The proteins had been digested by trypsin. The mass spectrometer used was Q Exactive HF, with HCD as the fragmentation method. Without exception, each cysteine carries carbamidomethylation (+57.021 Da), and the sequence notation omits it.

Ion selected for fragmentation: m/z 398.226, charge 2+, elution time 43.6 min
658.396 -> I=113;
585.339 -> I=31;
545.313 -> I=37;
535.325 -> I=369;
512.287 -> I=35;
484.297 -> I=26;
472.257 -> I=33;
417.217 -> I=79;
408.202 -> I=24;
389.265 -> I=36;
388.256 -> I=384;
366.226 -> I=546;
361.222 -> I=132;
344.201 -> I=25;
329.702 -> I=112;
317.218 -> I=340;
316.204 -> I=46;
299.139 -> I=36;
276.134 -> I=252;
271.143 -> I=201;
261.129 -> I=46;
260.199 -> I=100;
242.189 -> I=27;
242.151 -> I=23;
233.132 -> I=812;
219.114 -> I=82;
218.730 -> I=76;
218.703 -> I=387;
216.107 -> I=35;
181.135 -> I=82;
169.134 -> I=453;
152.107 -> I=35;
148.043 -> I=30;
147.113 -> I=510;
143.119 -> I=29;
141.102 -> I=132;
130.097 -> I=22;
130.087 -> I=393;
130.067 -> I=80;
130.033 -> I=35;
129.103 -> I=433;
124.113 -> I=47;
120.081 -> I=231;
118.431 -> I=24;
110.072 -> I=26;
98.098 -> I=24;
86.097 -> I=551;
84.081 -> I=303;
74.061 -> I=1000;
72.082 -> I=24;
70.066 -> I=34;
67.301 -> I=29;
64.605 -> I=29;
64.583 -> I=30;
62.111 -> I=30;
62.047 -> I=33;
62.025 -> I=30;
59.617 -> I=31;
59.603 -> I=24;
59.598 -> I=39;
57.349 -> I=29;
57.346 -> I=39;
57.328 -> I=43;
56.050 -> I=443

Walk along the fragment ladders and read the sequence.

The precursor is at m/z 398.226, its charge is 2+, and its neutral mass is 794.437 Da.

From a start of water plus a proton (19.018), the y ions read from the C-terminal end:
y1 147.113: +128.095 = K
y2 260.199: +113.086 = L/I
y3 317.218: +57.019 = G
y4 388.256: +71.038 = A
y5 535.325: +147.069 = F
Spacing between the final y ion and MH+: 260.12 = a gap that fits L/I + M(+15.99), or P + Y (order open)

b ladder as read from the N-terminus, with a proton (1.007) as the base:
b2 261.129: +260.122 = a gap that fits L/I + M(+15.99), or P + Y (order open)
b3 408.202: +147.073 = F

These steps get as far as [260.122]FAGLK, leaving the gaps open. L stands for leucine or isoleucine, which have the same mass.

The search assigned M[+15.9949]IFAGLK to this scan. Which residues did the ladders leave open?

260.122: M[+15.9949]I, 260.119 by calculation
The whole peptide comes to 794.436 Da, against 794.437 measured.

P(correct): 0.98
Marked peaks: 147.113 [y1], 260.199 [y2], 317.218 [y3], 388.256 [y4], 535.325 [y5], 261.129 [b2], 408.202 [b3], 129.103 [y1-H2O], 130.087 [y1-NH3], 242.189 [y2-H2O], 472.257 [b5-CH4SO], 585.339 [b6-CH4SO], 233.132 [a2], 366.226 [parent-CH4SO++], 242.151 [internal AGL], 276.134 [internal FAG], 84.081 [imm(K-NH3)], 86.097 [imm(L/I)], 120.081 [imm(F)]